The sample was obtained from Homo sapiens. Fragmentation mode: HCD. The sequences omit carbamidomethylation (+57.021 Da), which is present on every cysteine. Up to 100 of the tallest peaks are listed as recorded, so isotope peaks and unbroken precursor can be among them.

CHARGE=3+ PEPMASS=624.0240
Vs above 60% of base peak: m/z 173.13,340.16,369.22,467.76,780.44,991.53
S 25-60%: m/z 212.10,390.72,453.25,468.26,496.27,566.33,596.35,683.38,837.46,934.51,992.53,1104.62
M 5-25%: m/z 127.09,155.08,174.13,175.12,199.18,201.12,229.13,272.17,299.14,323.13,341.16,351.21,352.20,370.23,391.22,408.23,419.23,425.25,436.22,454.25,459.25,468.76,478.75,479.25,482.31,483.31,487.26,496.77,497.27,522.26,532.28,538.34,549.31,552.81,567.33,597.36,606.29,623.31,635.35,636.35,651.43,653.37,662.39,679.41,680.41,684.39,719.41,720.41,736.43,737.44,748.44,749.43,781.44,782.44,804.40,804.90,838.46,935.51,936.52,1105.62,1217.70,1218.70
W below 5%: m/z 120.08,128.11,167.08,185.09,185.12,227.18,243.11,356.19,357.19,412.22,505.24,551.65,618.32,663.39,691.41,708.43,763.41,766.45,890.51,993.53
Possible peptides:
- SIPNQLLLGPGPSNLPPR - 99%
Elemental formula: C84H140N24O24
Precursor error: +1.6 ppm
Source protein: Alanine--glyoxylate aminotransferase (AGXT, P21549)
Protein positions: 19-36
Organism: Homo sapiens
Precursor neutral mass: 1869.050 Da
Order taken from the database: S1-I2, P3-N4, Q5-L6
Annotation: y(1) 175.12, y(2) 272.17, y(3) 369.22, y(3)++ 185.12, y(4) 482.31, y(5) 596.35, y(6) 683.38, y(7) 780.44, y(7)++ 390.72, y(8) 837.46, y(8)++ 419.23, y(9) 934.51, y(9)++ 467.76, y(10) 991.53, y(10)++ 496.27, y(11) 1104.62, y(11)++ 552.81, y(12) 1217.70, b(2) 201.12, b(4) 412.22, b(6) 653.37, b(7) 766.45, y(3)-H2O 351.21, y(3)-NH3 352.20, y(7)-NH3 763.41, y(9)-NH3++ 459.25, y(10)-H2O++ 487.26, b(5)-H2O 522.26, b(6)-H2O 635.35, b(7)-H2O 748.44, a(2) 173.13, internal GP-CO 127.09, internal GP 155.08, internal PS-H2O 167.08, internal PS 185.09, internal LL-CO 199.18, internal PN 212.10, internal LL 227.18, internal NQ 243.11, internal PSN 299.14, internal PNQ 340.16, internal NQL 356.19, internal IPNQ 453.25, internal PNQLL 566.33, internal PNQLLL 679.41, a(2) isotope 174.13, internal PNQ isotope 341.16, y(3) isotope 370.23, y(7)++ isotope 391.22, internal IPNQ isotope 454.25, y(9)++ isotope 468.26, y(9)++ 2nd isotope 468.76, y(4) isotope 483.31, y(10)++ isotope 496.77, y(10)++ 2nd isotope 497.27, internal PNQLL isotope 567.33, y(5) isotope 597.36, b(6)-H2O isotope 636.35, internal PNQLLL isotope 680.41, y(6) isotope 684.39, y(7) isotope 781.44, y(7) 2nd isotope 782.44, y(8) isotope 838.46, y(9) isotope 935.51, y(9) 2nd isotope 936.52, y(10) isotope 992.53, y(10) 2nd isotope 993.53, y(11) isotope 1105.62, y(12) isotope 1218.70